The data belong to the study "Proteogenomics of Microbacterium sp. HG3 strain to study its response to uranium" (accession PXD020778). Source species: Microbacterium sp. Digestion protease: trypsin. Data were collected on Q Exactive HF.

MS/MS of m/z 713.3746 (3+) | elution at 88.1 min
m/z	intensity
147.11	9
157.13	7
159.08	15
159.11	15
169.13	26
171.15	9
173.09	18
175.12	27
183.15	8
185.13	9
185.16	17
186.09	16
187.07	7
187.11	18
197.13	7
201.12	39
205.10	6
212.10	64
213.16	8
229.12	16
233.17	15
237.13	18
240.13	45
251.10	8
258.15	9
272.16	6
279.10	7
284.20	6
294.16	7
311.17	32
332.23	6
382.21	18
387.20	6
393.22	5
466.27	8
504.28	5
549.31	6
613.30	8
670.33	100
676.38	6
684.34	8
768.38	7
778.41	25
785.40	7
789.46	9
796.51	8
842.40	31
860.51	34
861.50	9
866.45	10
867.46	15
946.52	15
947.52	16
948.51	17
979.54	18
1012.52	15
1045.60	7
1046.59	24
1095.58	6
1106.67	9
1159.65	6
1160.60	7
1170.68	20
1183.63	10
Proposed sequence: VHGVYNPVLFGLGTAM[Oxidation]TFAK (prob. 0.99)
Calculated monoisotopic mass: 2137.1030 Da | Error: -0.5 ppm | Matched intensity: 37% | Bond coverage: 14 of 19 | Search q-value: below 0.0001 | Order not shown by the fragments: V1-H2, Y5-N6, P7-V8, T17-A19
Assignments:
ion	m/z
y1	147.11
y2-NH3	201.12
b2	237.13
internal-LGT	272.16
b3	294.16
internal-NPV	311.17
b4	393.22
y4	466.27
y5-CH4SO	549.31
y5	613.30
b6	670.33
y6	684.34
y8-CH4SO	778.41
y7	785.40
y8	842.40
b8	866.45
b9	979.54
y10	1012.52
y11-CH4SO	1095.58
b11	1183.63
Likely co-fragmented peptide: ASVVDYASDALVIEVTGDKGK, 3+, precursor 713.04. Ions: b2 159.08, b3 258.15, y3 332.23, y5 504.28, y9 946.52, y10 1045.60